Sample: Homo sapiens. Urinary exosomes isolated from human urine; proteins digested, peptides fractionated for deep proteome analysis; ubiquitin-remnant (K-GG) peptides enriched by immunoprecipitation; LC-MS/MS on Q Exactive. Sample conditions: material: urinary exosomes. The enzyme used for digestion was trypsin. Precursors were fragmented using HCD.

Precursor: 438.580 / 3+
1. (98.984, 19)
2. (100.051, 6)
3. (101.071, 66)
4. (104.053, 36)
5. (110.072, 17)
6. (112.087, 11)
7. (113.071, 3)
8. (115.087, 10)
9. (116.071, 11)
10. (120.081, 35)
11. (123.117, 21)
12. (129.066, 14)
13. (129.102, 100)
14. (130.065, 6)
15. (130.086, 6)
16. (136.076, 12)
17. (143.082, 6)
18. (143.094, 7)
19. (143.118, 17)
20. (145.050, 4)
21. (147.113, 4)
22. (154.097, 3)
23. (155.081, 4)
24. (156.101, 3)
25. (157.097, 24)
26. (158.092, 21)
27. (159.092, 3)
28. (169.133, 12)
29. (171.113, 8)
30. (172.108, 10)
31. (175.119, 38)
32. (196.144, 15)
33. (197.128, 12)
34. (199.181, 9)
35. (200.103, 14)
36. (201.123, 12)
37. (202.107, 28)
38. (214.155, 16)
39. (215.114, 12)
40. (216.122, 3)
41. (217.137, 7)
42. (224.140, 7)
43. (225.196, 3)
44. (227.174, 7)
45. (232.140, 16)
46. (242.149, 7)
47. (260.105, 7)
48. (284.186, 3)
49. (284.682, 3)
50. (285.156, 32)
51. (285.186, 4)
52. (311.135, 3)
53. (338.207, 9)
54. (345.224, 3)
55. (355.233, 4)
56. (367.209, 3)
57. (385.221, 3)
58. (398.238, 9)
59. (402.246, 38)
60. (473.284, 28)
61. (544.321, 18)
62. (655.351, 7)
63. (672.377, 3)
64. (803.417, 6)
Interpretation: GVQILMQAAGLGR 90%
Mods: none
Chemical formula: C56H100N18O16S
Theoretical neutral mass: 1312.7285 Da
Share of listed intensity explained: 67%
Cleavages seen: 11 of 12
From protein: Solute carrier family 12 member 3 (SLC12A3, P55017)
Location: 720-732
Order taken from the database: G1-V2
Fragment ions:
101.071 immonium Q
104.053 immonium M
112.087 immonium R-NH3
115.087 internal-AA-CO
129.066 internal-AG
129.102 a2
143.082 internal-AA
143.118 internal-GL-CO
157.097 b2
158.092 y1-NH3
171.113 internal-GL
172.108 internal-QA-CO
175.119 y1
199.181 internal-IL-CO
200.103 internal-QA
214.155 internal-QI-CO
215.114 y2-NH3
227.174 internal-IL
232.140 y2
242.149 internal-QI
260.105 internal-MQ
285.156 b3
345.224 y3
355.233 internal-QIL
385.221 y4-NH3
398.238 b4
402.246 y4
473.284 y5
544.321 y6
655.351 y7-NH3
672.377 y7
803.417 y8